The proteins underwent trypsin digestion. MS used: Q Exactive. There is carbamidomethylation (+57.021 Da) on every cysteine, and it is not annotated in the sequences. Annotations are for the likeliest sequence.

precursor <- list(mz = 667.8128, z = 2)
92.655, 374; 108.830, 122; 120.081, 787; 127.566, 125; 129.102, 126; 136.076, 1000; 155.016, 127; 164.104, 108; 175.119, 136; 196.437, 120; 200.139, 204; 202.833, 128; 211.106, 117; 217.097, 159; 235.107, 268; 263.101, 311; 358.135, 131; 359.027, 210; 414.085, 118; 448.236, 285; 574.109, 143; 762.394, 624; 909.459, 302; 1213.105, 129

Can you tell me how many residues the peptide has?
Its length is 10 residues.

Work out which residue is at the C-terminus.
R, arginine.

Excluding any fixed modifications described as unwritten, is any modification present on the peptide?
The answer is no.

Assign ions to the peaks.
175.119 = y1, 448.236 = y3, 762.394 = y6, 909.459 = y7, 263.101 = b2, 235.107 = a2, 120.081 = immonium F, 136.076 = immonium Y

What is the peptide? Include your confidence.
1. FDYFSQVLCR (0.99)

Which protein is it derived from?
Neoverrucotoxin subunit beta-like (LOC115571480, A0A671Y352), residues 562 to 571.

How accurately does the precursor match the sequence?
m/z calculated: 667.8135. Resulting error: -1.1 ppm.

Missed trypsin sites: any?
No missed sites.

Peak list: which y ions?
y1, y3, y6 and y7.